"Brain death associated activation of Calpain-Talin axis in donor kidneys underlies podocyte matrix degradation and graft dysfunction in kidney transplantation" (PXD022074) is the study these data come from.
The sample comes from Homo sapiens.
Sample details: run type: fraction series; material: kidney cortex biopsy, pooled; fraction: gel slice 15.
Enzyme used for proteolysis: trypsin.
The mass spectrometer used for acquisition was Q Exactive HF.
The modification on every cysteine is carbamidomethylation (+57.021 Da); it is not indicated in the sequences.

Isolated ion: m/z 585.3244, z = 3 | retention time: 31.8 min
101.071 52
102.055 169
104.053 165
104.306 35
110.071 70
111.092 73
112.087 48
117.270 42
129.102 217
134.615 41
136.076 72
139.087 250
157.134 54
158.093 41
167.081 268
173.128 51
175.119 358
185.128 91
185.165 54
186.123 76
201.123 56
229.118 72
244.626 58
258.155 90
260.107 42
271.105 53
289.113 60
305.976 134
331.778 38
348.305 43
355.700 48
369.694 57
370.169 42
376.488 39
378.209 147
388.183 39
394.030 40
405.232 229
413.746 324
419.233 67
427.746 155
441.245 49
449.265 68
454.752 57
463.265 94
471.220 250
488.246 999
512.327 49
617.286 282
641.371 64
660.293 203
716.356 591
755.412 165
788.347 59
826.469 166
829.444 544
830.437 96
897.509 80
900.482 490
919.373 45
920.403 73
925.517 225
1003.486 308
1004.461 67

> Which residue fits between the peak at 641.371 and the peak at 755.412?
The spacing comes out at 114.041. That corresponds to asparagine (N), residue mass 114.043.

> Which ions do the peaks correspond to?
{"488.246": "y4+", "716.356": "y6+", "829.444": "y7+", "900.482": "y8+", "175.119": "y1+", "617.286": "y5+", "471.220": "y4-NH3+", "925.517": "b9+", "102.055": "immonium E", "755.412": "b7+", "427.746": "b8++", "378.209": "b7++", "463.265": "b9++", "185.128": "AI internal", "229.118": "VE internal", "419.233": "b8-NH3++", "641.371": "b6+", "244.626": "y4++", "369.694": "b7-NH3++", "454.752": "b9-NH3++", "201.123": "VE-CO internal", "157.134": "AI-CO internal", "512.327": "b5+", "112.087": "immonium R-NH3", "158.093": "y1-NH3+"}

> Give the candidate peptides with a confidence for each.
1) RKVGAENVAIVEPSER (0.99)

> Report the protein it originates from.
Sulfide:quinone oxidoreductase, mitochondrial (SQOR, Q9Y6N5), residues 64 to 79.

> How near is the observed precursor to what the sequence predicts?
Theoretical m/z 585.3234; mass error +1.8 ppm.

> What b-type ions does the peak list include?
b5, b6, b7, b8 and b9.